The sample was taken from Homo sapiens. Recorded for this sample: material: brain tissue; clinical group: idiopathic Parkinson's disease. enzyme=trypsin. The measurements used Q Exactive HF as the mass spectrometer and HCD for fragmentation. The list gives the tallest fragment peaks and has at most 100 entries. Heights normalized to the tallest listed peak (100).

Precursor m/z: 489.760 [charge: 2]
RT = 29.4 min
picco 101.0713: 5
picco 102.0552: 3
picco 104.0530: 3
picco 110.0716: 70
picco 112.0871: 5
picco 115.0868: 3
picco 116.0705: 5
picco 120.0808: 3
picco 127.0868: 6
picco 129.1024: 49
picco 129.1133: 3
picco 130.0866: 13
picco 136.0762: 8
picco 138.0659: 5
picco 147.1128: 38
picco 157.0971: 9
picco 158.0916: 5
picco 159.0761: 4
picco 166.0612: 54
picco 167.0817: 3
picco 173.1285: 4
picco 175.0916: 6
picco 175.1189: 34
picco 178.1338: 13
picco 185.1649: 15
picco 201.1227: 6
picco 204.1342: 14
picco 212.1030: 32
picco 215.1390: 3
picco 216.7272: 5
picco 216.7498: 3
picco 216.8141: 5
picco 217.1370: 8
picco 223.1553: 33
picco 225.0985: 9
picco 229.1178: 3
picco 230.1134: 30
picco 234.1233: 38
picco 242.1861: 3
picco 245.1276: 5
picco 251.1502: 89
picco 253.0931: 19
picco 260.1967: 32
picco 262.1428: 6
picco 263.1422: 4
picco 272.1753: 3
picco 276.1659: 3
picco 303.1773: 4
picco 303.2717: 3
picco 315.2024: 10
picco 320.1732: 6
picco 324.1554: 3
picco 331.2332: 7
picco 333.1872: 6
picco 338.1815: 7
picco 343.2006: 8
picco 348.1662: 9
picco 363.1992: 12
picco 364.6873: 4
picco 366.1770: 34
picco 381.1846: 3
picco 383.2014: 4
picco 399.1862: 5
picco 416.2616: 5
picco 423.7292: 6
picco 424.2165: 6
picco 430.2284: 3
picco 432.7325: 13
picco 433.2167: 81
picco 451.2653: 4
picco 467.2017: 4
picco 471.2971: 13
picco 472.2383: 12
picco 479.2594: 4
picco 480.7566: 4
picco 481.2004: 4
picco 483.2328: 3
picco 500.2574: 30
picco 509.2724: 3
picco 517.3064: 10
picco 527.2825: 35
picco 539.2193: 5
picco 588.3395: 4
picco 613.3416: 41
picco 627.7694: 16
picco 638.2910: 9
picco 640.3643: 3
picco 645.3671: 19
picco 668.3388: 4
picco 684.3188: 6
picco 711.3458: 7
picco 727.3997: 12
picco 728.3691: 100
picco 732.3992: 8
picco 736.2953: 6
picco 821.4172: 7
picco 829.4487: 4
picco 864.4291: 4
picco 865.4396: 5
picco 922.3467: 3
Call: LHDIHSTR [0.99]
Formula: C41H67N15O13 | Calculated mass: 977.5043 Da | Explained intensity: 46% | Neutral mass: 977.505 Da | Order not shown by the fragments: none
Annotated peaks:
ion	m/z
Imm-H	110.0716
Imm-R-NH3	112.0871
Imm-R	129.1133
y1-NH3	158.0916
y1	175.1189
int DI-CO	201.1227
a2	223.1553
int HS	225.0985
int DI	229.1178
b2	251.1502
int HD	253.0931
y2	276.1659
a3	338.1815
b3-H2O	348.1662
y3	363.1992
y6++	364.6873
b3	366.1770
y7-H2O++	424.2165
y7++	433.2167
a4	451.2653
b4	479.2594
parent-H2O++	480.7566
y4-NH3	483.2328
y4	500.2574
y5	613.3416
y6-NH3	711.3458
y6	728.3691